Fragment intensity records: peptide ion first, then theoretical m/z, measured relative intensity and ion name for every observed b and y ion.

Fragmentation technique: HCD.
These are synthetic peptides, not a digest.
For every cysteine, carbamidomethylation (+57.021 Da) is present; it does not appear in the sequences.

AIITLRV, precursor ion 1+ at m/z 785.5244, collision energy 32
185.128	60	b_2+
274.187	20	y_2+
298.213	47	b_3+
387.271	20	y_3+
399.260	100	b_4+
488.319	13	y_4+
512.344	13	b_5+
601.403	7	y_5+
668.445	93	b_6+

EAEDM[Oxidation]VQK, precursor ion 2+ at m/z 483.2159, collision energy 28
147.113	100	y_1+
201.087	15	b_2+
275.171	21	y_2+
374.240	21	y_3+
521.275	17	y_4+
636.302	76	y_5+
765.345	63	y_6+

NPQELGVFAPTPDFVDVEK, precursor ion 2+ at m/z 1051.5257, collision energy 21
469.204	18	b_4+
490.251	6	y_4+
582.288	29	b_5+
639.310	12	b_6+
738.378	53	b_7+
885.446	35	b_8+
945.978	12	y_17++
948.467	12	y_8+
956.484	65	b_9+
994.504	18	y_18++
1146.568	100	y_10+
1217.605	53	y_11+
1364.673	65	y_12+
1463.742	6	y_13+
1520.763	29	y_14+
1633.847	12	y_15+

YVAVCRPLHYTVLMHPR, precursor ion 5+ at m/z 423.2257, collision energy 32
136.589	2	y_2++
137.082	26	y_3+++
175.119	32	y_1+
205.119	9	y_3++
263.139	11	b_2+
270.639	4	y_4++
272.172	100	y_2+
327.181	10	y_5++
334.176	2	b_3+
376.715	5	y_6++
385.203	5	y_9+++
409.231	50	y_3+
427.239	7	y_7++
508.771	7	y_8++
540.271	61	y_4+
548.790	6	b_9++
560.626	12	y_13+++
577.300	13	y_9++
593.648	7	y_14+++
614.316	1	b_15+++
617.327	11	y_15+++
630.321	2	b_10++
633.842	2	y_10++
653.355	71	y_5+
680.845	2	b_11++
682.369	4	y_11++
752.424	43	y_6+
840.435	5	y_13++
853.471	52	y_7+
1016.535	20	y_8+
1153.594	3	y_9+

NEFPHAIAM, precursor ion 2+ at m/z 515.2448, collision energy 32
150.058	100	y_1+
221.095	33	y_2+
244.093	45	b_2+
391.161	12	b_3+
542.276	15	y_5+
625.273	5	b_5+
639.328	23	y_6+
696.310	21	b_6+
786.397	18	y_7+
809.394	7	b_7+
880.431	10	b_8+

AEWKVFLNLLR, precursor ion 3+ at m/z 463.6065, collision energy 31
175.119	28	y_1+
201.087	51	b_2+
288.203	42	y_2+
401.287	43	y_3+
501.827	38	y_8++
515.330	99	y_4+
594.866	25	y_9++
614.330	17	b_5+
628.414	39	y_5+
761.398	27	b_6+
775.482	80	y_6+
874.551	100	y_7+
1002.646	8	y_8+

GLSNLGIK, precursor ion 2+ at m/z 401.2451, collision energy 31
147.113	16	y_1+
171.113	23	b_2+
258.145	3	b_3+
260.197	24	y_2+
317.218	22	y_3+
372.188	28	b_4+
430.302	15	y_4+
485.272	6	b_5+
544.345	12	y_5+
631.377	100	y_6+

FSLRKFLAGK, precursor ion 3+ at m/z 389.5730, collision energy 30
147.113	37	y_1+
204.134	28	y_2+
235.108	5	b_2+
275.171	22	y_3+
388.255	11	y_4+
390.232	12	b_6++
410.264	3	y_7++
446.774	6	b_7++
466.806	24	y_8++
482.292	2	b_8++
510.322	100	y_9++
535.324	3	y_5+
632.388	9	b_5+
663.419	2	y_6+
892.540	3	b_7+

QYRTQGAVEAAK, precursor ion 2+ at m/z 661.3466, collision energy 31
147.113	100	y_1+
218.150	85	y_2+
289.187	73	y_3+
403.201	30	b_7++
418.230	41	y_4+
452.735	31	b_8++
517.257	69	b_9++
552.775	33	b_10++
805.395	21	b_7+
904.464	45	b_8+
1033.506	66	b_9+
1104.543	67	b_10+
1175.580	72	b_11+

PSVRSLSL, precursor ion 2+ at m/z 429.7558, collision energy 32
132.102	27	y_1+
185.092	6	b_2+
219.134	15	y_2+
264.150	2	b_5++
320.692	7	b_6++
364.208	9	b_7++
440.262	3	b_4+
527.294	6	b_5+
575.351	6	y_5+
640.378	17	b_6+
674.420	25	y_6+
727.410	23	b_7+
761.452	100	y_7+

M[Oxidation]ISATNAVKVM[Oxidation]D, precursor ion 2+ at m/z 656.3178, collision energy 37
134.045	3	y_1+
261.127	89	b_2+
281.080	43	y_2+
348.159	42	b_3+
380.149	22	y_3+
419.196	4	b_4+
508.244	100	y_4+
516.281	6	b_10++
526.258	13	y_10++
607.312	28	y_5+
678.349	17	y_6+
705.324	5	b_7+
792.392	15	y_7+
893.440	14	y_8+
964.477	8	y_9+
1051.509	21	y_10+

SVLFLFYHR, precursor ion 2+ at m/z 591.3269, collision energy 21
175.119	11	y_1+
187.108	32	b_2+
300.192	34	b_3+
312.178	9	y_2+
368.200	2	y_5++
441.735	24	y_6++
447.260	21	b_4+
475.241	22	y_3+
498.277	100	y_7++
547.811	3	y_8++
560.344	8	b_5+
622.310	56	y_4+
707.413	5	b_6+
735.394	51	y_5+
870.476	1	b_7+
882.462	62	y_6+
995.546	40	y_7+
1007.535	6	b_8+

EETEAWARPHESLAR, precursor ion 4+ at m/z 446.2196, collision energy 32
175.119	22	y_1+
246.156	11	y_2+
259.092	3	b_2+
346.193	6	y_9+++
356.690	2	y_6++
359.240	7	y_3+
405.217	7	y_7++
408.220	12	y_10+++
431.899	16	y_11+++
446.272	51	y_4+
474.913	2	y_12+++
483.267	8	y_8++
508.595	4	y_13+++
518.786	83	y_9++
575.315	13	y_5+
611.826	71	y_10++
647.344	100	y_11++
711.865	18	y_12++
712.374	14	y_6+
809.426	12	y_7+

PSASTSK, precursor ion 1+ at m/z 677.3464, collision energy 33
147.113	21	y_1+
185.092	48	b_2+
234.145	64	y_2+
256.129	75	b_3+
335.193	100	y_3+
343.161	65	b_4+
422.225	91	y_4+
444.209	27	b_5+
493.262	69	y_5+
531.241	15	b_6+
580.294	84	y_6+